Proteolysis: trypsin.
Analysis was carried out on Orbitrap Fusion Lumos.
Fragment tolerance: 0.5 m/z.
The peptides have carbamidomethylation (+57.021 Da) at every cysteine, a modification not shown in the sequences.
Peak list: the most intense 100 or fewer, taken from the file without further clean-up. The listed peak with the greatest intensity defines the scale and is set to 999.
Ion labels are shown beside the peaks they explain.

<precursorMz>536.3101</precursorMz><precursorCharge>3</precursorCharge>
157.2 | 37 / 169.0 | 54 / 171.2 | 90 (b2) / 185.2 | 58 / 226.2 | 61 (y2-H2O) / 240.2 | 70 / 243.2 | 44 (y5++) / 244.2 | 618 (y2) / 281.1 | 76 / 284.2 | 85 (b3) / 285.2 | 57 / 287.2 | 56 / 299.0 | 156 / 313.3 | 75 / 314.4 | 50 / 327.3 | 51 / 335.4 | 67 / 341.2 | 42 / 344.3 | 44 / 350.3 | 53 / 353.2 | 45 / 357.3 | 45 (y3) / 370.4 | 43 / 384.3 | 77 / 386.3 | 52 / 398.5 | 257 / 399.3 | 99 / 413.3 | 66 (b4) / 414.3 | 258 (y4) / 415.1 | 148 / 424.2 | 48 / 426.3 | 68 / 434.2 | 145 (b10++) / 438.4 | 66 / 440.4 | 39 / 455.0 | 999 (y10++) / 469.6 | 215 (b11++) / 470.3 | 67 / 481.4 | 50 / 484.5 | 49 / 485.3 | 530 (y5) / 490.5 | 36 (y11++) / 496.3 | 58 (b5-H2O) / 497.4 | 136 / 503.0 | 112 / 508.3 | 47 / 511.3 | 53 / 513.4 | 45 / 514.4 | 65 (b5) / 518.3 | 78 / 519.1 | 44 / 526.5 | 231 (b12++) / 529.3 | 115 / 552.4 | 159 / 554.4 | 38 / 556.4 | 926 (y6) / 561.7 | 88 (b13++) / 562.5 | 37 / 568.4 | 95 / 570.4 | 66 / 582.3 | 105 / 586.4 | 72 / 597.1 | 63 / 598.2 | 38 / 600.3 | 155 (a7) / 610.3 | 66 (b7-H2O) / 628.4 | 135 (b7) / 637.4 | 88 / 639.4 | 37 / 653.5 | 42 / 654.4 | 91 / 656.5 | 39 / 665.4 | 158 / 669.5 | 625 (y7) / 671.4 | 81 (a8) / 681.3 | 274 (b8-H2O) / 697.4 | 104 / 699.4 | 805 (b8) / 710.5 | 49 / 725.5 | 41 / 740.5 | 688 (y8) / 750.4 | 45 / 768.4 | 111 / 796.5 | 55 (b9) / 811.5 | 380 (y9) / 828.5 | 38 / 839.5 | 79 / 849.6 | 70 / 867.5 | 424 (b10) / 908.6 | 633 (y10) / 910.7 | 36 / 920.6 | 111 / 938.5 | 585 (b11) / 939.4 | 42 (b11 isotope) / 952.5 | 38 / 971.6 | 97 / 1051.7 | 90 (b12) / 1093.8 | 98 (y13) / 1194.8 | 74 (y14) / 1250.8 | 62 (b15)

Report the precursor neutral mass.
Applying (m/z − 1.00728) × 3 yields 1605.908 Da.

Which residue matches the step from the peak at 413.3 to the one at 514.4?
The interval measures 101.1 and matches threonine (T), residue mass 101.0.

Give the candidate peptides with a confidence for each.
VALETGGAPAALAAGIPK [secure]

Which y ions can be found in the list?
y2, y3, y4, y5, y6, y7, y8, y9, y10, y11, y13 and y14.

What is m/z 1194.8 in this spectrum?
You are looking at y14 at m/z 1194.8, which corresponds to the last 14 residues (TGGAPAALAAGIPK), charge 1+.

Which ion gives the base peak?
mz=455.0; ion=y10++; description=the last 10 residues (PAALAAGIPK), charge 2+

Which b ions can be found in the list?
b2, b3, b4, b5, b7, b8, b9, b10, b11, b12, b13 and b15.